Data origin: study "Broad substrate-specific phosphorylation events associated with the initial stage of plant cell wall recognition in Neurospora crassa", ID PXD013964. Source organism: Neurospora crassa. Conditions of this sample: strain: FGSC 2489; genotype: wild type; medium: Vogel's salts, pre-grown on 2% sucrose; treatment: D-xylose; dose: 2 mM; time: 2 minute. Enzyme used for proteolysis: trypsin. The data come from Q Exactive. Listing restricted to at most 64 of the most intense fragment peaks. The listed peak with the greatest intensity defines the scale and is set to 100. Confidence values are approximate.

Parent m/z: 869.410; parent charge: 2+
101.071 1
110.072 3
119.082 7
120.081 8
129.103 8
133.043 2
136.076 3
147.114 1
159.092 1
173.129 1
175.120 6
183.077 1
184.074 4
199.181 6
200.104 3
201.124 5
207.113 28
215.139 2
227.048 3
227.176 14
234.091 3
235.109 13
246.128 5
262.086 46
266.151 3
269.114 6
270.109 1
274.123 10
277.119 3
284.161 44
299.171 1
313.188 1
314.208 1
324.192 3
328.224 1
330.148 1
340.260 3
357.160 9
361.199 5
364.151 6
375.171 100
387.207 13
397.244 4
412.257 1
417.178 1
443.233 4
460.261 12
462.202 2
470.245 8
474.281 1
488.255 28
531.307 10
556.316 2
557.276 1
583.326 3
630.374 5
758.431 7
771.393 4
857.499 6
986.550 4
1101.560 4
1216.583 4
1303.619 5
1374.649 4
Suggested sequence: SFEASDDEVQVGLWR, very strong
Modifications: none; Source protein: Protein sey1 (sey1, Q9P5X6); Location: 574-588; Organism: Neurospora crassa; Precursor neutral mass: 1736.805 Da; Order not fixed by the main ion series: S1-F2
Fragment annotation:
101.071 1 immonium Q
110.072 3 ?
119.082 7 ?
120.081 8 immonium F
129.103 8 ?
133.043 2 ?
136.076 3 ?
147.114 1 ?
159.092 1 immonium W
173.129 1 ?
175.120 6 y1+
183.077 1 ?
184.074 4 ?
199.181 6 ?
200.104 3 ?
201.124 5 ?
207.113 28 a2+
215.139 2 ?
227.048 3 ?
227.176 14 ?
234.091 3 ?
235.109 13 b2+
246.128 5 ?
262.086 46 ?
266.151 3 ?
269.114 6 ?
270.109 1 ?
274.123 10 ?
277.119 3 ?
284.161 44 ?
299.171 1 ?
313.188 1 ?
314.208 1 ?
324.192 3 ?
328.224 1 ?
330.148 1 ?
340.260 3 ?
357.160 9 ?
361.199 5 y2+
364.151 6 b3+
375.171 100 ?
387.207 13 ?
397.244 4 ?
412.257 1 ?
417.178 1 b4-H2O+
443.233 4 ?
460.261 12 ?
462.202 2 ?
470.245 8 ?
474.281 1 y3+
488.255 28 ?
531.307 10 y4+
556.316 2 ?
557.276 1 ?
583.326 3 ?
630.374 5 y5+
758.431 7 y6+
771.393 4 ?
857.499 6 y7+
986.550 4 y8+
1101.560 4 y9+
1216.583 4 y10+
1303.619 5 y11+
1374.649 4 y12+